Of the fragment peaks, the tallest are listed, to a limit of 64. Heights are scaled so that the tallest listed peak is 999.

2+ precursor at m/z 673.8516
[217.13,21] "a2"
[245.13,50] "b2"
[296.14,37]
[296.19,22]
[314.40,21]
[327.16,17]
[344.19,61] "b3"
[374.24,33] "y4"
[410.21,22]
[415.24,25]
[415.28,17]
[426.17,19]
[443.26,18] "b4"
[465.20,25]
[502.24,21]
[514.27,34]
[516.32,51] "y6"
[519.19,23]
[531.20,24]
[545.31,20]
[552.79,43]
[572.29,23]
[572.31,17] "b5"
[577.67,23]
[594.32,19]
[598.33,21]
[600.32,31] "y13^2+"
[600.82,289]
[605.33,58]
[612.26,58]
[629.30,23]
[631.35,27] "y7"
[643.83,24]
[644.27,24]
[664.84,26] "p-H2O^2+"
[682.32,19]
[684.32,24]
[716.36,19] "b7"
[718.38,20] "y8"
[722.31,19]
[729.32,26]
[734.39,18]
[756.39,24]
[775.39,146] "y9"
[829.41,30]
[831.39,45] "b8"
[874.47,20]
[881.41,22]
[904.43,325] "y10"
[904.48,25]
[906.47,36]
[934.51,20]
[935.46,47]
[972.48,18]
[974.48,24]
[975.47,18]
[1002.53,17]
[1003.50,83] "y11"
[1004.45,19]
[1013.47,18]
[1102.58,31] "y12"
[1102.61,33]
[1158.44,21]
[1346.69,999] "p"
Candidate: FPVVQ(deam)GSDAAVGAK
Posterior probability: 0.99
Error: +0.6 ppm
Bond coverage: 9 of 13
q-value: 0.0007
Organism: Caulobacter vibrioides
Neutral mass: 1345.689 Da
Order not fixed by the main ion series: V11-K14

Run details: Sample origin: Caulobacter vibrioides NA1000. Recorded for this sample: strain: NA1000; medium: PYE. Proteins were cut into peptides with trypsin. Spectra were acquired on timsTOF Pro.